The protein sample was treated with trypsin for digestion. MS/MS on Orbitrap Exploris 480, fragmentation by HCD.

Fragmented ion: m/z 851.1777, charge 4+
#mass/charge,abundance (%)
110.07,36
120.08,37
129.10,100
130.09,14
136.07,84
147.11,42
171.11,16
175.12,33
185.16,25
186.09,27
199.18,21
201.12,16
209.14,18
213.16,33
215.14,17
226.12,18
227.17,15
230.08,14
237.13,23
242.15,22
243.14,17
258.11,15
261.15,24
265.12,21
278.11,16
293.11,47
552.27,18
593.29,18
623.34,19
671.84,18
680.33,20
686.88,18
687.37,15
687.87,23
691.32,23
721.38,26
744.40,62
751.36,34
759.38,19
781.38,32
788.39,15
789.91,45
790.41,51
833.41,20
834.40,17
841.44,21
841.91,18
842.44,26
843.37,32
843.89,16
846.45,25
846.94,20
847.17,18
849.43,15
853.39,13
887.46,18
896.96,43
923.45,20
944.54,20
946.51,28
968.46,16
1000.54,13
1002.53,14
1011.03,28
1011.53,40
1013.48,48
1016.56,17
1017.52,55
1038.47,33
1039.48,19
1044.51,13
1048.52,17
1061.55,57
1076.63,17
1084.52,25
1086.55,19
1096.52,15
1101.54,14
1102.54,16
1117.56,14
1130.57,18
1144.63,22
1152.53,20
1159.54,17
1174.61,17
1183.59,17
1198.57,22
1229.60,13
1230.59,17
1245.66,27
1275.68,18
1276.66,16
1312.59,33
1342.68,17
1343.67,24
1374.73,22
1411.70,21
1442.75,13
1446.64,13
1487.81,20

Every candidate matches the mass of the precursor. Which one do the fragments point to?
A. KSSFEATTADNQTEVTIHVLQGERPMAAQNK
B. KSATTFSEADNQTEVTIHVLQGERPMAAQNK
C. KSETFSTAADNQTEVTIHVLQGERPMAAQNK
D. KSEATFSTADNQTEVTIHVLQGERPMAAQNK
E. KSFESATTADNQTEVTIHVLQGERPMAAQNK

Candidate C: KSETFSTAADNQTEVTIHVLQGERPMAAQNK. Matched b and y ions: 20 for A, 19 for B, 22 for C, 20 for D and 20 for E.

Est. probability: 0.99
Peak labels:
m/z 147.11: y1
m/z 261.15: y2
m/z 759.38: y7
m/z 1044.51: y9
m/z 1101.54: y10
m/z 1229.60: y11
m/z 1342.68: y12
m/z 671.84: y12++
m/z 721.38: y13++
m/z 789.91: y14++
m/z 846.45: y15++
m/z 896.96: y16++
m/z 946.51: y17++
m/z 1011.03: y18++
m/z 1061.55: y19++
m/z 593.29: b5
m/z 680.33: b6
m/z 781.38: b7
m/z 923.45: b9
m/z 1038.47: b10
m/z 1152.53: b11
m/z 691.32: b13++
m/z 129.10: y1-H2O
m/z 130.09: y1-NH3
m/z 1084.52: y10-NH3
m/z 1002.53: y18-NH3++
m/z 834.40: b8-H2O
m/z 258.11: int(AAD)
m/z 110.07: H immonium
m/z 120.08: F immonium
m/z 790.41: y14++ isotope
m/z 1011.53: y18++ isotope
m/z 1102.54: y10 isotope